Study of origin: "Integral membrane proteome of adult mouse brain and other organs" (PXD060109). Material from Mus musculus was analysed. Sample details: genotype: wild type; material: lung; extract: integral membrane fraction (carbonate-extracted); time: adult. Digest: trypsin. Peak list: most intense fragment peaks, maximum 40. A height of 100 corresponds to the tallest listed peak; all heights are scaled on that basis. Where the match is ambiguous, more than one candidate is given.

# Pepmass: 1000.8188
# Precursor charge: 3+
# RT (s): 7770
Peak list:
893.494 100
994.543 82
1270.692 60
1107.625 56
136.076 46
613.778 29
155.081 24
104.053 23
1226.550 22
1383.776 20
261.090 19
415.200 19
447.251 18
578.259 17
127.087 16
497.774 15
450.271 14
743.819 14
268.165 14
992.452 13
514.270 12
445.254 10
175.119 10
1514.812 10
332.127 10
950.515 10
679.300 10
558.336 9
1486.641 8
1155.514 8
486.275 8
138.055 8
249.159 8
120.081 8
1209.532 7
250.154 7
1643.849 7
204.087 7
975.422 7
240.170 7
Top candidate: GPIM[+15.9949]VNSNYYAMEMLYITPTHIQAAR, high, 95%
Modified residues: oxidation on M4
Chemical formula: C133H206N34O39S3
Calculated mass: 2999.4344 Da
Bonds covered: 17 of 25
Source protein: Carnitine O-palmitoyltransferase 1, liver isoform (Cpt1a, P97742)
Residues: 246-271
Species: Mus musculus
Measured neutral mass: 2999.435 Da
Identified fragments: 104.053 imm(M), 127.087 a2, 136.076 imm(Y), 155.081 b2, 175.119 y1, 240.170 a3, 250.154 b3-H2O, 261.090 int ME, 268.165 b3, 332.127 int AME, 415.200 b4, 445.254 y4, 447.251 y8²⁺, 450.271 b5-CH4SO, 486.275 a5, 497.774 y9²⁺, 514.270 b5, 558.336 y5, 893.494 y8, 975.422 b9-NH3, 992.452 b9, 994.543 y9, 1107.625 y10, 1155.514 b10, 1209.532 b11-NH3, 1226.550 b11, 1270.692 y11, 1383.776 y12, 1486.641 b13, 1514.812 y13, 1643.849 y14